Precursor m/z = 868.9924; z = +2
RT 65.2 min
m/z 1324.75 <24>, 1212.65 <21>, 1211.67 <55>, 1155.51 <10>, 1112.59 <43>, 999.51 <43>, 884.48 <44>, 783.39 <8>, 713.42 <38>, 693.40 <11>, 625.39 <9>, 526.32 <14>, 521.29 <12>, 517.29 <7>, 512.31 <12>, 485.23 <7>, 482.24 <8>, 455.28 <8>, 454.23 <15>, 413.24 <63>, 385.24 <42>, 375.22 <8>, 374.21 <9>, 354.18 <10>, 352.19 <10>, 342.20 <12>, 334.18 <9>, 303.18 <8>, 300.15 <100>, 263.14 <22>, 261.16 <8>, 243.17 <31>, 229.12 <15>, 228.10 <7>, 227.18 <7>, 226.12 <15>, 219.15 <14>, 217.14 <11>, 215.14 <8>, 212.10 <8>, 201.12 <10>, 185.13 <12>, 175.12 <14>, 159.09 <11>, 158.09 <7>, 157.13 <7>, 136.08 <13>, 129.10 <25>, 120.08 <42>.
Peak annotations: 129.10 [y1-H2O], 157.13 [a2], 185.13 [b2], 201.12 [int DL-CO], 212.10 [int NP], 227.18 [int LI], 229.12 [int DL], 243.17 [y2-NH3], 300.15 [b3], 342.20 [int DLI], 375.22 [y3], 385.24 [a4], 413.24 [b4], 454.23 [int PLQD], 526.32 [b5], 625.39 [b6], 713.42 [y6], 884.48 [y8], 999.51 [y9], 1112.59 [y10], 1211.67 [y11], 1324.75 [y12]
What it could be:
#1 LADLIVLDGNPLQDLK (99%)
PTMs: none
Elemental formula: C78H133N19O25
Monoisotopic mass: 1735.9720 Da
Explained intensity: 66%
Bond coverage: 9 of 15
From protein: WD40-like repeat/amidohydrolase domain protein (MXAN_0075, Q1DG65)
Location: 985-1000
Organism: Myxococcus xanthus
Precursor neutral mass: 1735.970 Da
Order not shown by the fragments: L1-A2, G9-N10, P11-Q13, D14-K16

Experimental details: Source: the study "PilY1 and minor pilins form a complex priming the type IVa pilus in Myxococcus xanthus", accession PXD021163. The material is from Myxococcus xanthus DK 1622. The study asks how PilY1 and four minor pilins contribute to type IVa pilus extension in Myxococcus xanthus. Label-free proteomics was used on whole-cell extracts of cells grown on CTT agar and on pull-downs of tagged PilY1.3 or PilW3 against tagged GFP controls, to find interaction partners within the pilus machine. Conditions of this sample: strain: DK1622 derivative. The digestion used trypsin. The peptides were measured on Q Exactive.